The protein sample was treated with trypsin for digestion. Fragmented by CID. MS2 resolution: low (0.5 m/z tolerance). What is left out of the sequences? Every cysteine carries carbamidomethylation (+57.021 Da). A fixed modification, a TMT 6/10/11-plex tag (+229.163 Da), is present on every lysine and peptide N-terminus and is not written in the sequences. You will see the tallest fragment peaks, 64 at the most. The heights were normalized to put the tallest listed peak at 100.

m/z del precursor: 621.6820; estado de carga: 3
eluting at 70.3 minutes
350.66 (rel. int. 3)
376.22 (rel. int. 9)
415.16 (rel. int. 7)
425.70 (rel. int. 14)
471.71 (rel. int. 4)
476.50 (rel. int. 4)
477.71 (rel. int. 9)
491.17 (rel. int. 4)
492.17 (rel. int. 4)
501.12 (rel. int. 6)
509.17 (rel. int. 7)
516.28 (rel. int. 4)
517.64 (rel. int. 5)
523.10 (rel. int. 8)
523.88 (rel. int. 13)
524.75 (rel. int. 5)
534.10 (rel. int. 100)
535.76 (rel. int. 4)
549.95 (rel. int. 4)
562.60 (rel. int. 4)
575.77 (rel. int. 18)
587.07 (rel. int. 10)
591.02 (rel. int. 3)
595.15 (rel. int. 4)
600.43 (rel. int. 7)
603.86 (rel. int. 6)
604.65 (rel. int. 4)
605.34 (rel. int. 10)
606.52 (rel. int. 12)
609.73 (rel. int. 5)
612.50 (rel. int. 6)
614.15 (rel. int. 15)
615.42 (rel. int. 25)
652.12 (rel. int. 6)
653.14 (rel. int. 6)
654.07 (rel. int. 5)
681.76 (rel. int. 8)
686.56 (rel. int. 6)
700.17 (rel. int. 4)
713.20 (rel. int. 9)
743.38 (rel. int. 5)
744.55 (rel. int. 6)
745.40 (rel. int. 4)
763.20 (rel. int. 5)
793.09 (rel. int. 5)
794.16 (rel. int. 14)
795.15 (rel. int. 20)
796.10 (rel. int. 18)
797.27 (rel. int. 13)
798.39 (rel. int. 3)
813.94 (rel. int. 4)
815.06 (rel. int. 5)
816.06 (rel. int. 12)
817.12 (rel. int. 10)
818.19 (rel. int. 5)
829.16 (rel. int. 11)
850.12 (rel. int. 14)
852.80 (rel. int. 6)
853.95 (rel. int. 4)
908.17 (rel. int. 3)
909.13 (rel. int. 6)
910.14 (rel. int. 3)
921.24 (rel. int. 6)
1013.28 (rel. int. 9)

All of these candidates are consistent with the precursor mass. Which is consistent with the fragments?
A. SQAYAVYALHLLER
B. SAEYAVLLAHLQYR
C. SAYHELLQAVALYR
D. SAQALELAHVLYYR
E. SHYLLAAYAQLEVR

Pick D, SAQALELAHVLYYR. How many b and y ions match? 1 for A, 4 for B, 3 for C, 15 for D and 2 for E.

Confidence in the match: 99%
Peak identities: y6²⁺ (425.70), y3 (501.12), y8²⁺ (517.64), b9²⁺ (575.77), b4 (587.07), y4 (614.15), b11²⁺ (681.76), b5 (700.17), y5 (713.20), b12²⁺ (763.20), b6 (829.16), y6 (850.12), y7 (921.24), b8 (1013.28)